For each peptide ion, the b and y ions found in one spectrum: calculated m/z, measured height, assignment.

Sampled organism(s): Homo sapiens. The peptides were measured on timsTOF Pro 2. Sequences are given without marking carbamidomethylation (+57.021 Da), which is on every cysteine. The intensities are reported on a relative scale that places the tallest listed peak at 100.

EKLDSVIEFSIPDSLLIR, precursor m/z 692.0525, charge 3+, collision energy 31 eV
'288.203': 61 [y2]
'407.245': 61 [y7(2+)]
'463.787': 95 [y8(2+)]
'514.371': 32 [y4]
'573.288': 38 [b5]
'601.403': 26 [y5]
'672.356': 59 [b6]
'716.430': 28 [y6]
'813.483': 100 [y7]
'1013.599': 63 [y9]
'1148.583': 30 [b10]
'1261.667': 29 [b11]
'1289.710': 34 [y11]

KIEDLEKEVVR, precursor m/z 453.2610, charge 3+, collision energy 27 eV
'274.187': 32 [y2]
'371.229': 10 [b3]
'373.256': 32 [y3]
'380.222': 9 [y6(2+)]
'436.764': 56 [y7(2+)]
'486.256': 36 [b4]
'494.277': 100 [y8(2+)]
'502.298': 79 [y4]
'558.798': 35 [y9(2+)]
'615.340': 75 [y10(2+)]
'630.393': 25 [y5]
'759.436': 52 [y6]
'985.520': 9 [b8]
'987.547': 45 [y8]
'1116.589': 9 [y9]

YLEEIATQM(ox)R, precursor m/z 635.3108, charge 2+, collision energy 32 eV
'322.154': 46 [y2]
'406.197': 6 [b3]
'450.213': 19 [y3]
'535.240': 62 [b4]
'551.261': 43 [y4]
'622.298': 42 [y5]
'735.382': 7 [y6]
'864.424': 25 [y7]
'993.467': 100 [y8]

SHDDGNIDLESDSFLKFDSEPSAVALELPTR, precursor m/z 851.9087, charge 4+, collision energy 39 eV
'225.098': 20 [b2]
'276.167': 20 [y2]
'340.125': 8 [b3]
'373.219': 57 [y3]
'427.667': 42 [b8(2+)]
'455.152': 8 [b4]
'486.303': 42 [y4]
'512.174': 32 [b5]
'548.731': 48 [b10(2+)]
'577.332': 78 [y11(2+)]
'615.346': 70 [y5]
'626.216': 20 [b6]
'685.370': 18 [y13(2+)]
'693.276': 16 [b13(2+)]
'728.430': 100 [y6]
'766.810': 48 [b14(2+)]
'799.467': 24 [y7]
'823.352': 31 [b15(2+)]
'854.328': 25 [b8]
'898.536': 18 [y8]
'960.934': 54 [b17(2+)]
'967.412': 7 [b9]
'969.573': 32 [y9]
'1054.057': 54 [y19(2+)]
'1056.605': 32 [y10]
'1061.964': 18 [b19(2+)]
'1096.454': 7 [b10]
'1126.485': 29 [b20(2+)]
'1153.658': 8 [y11]
'1155.087': 15 [y21(2+)]
'1218.527': 51 [b22(2+)]
'1254.046': 21 [b23(2+)]
'1333.663': 18 [y24(2+)]
'1339.099': 9 [b25(2+)]
'1475.738': 32 [y27(2+)]
'1645.698': 7 [b15]

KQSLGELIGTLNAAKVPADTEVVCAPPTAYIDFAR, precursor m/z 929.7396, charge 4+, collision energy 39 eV
'344.193': 13 [b3]
'393.224': 6 [y3]
'508.251': 10 [y4]
'514.293': 13 [b10(2+)]
'514.298': 17 [b5]
'527.272': 3 [y9(2+)]
'570.835': 4 [b11(2+)]
'575.798': 100 [y10(2+)]
'611.317': 11 [y11(2+)]
'621.336': 5 [y5]
'627.856': 10 [b12(2+)]
'643.341': 6 [b6]
'663.375': 11 [b13(2+)]
'756.425': 16 [b7]
'784.399': 16 [y6]
'812.475': 21 [b16(2+)]
'869.509': 5 [b8]
'896.520': 2 [b18(2+)]
'926.531': 11 [b9]
'954.033': 6 [b19(2+)]
'956.484': 10 [y8]
'1004.557': 8 [b20(2+)]
'1027.578': 6 [b10]
'1053.536': 9 [y9]
'1069.079': 27 [b21(2+)]
'1118.613': 20 [b22(2+)]
'1140.662': 16 [b11]
'1150.589': 33 [y10]
'1160.586': 3 [y21(2+)]
'1168.147': 7 [b23(2+)]
'1221.626': 6 [y11]
'1248.162': 5 [b24(2+)]
'1254.705': 10 [b12]
'1283.681': 16 [b25(2+)]
'1325.742': 7 [b13]
'1381.657': 11 [y12]
'1396.779': 11 [b14]
'1431.257': 5 [b28(2+)]
'1466.776': 16 [b29(2+)]
'1480.725': 7 [y13]
'1480.763': 8 [y28(2+)]

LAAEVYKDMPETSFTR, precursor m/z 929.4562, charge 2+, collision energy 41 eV
'423.235': 20 [y3]
'484.277': 80 [b5]
'611.315': 23 [y5]
'837.410': 95 [y7]
'890.462': 71 [b8]
'968.451': 41 [y8]
'1021.502': 100 [b9]
'1083.478': 50 [y9]
'1211.573': 20 [y10]
'1247.598': 68 [b11]
'1374.636': 77 [y11]